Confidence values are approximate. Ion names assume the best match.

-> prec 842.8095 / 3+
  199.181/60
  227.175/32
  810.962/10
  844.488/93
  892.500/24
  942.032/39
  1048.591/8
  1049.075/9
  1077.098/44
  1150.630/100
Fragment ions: 810.962 is y15 2+ | 892.500 is y16 2+ | 942.032 is y17 2+ | 1048.591 is y20 2+ | 1077.098 is y21 2+ | 1150.630 is y22 2+ | 227.175 is b2 | 199.181 is a2
Call: LIFGGGVVYGARDPANIEAIIRPK
Probability correct: 90%
PTMs: none; Elemental formula: C116H188N32O31; Calculated monoisotopic mass: 2525.4118 Da; Precursor error: -2.0 ppm; Explained intensity: 76%; Bond coverage: 6 of 23; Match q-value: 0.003; Protein's organism: Pseudomonas putida; Observed mass: 2525.407 Da; Residues whose order the peaks leave open: G5-V7, G10-K24

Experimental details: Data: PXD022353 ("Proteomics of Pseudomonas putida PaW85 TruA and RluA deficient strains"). Species of origin: Pseudomonas putida KT2440. Recorded for this sample: strain: PaW85 (KT2440 isogenic); material: whole cells; genotype: truA deletion; medium: M9 glucose + casamino acids; time: mid-log phase. Proteolysis: trypsin. The mass spectrometer was LTQ Orbitrap XL.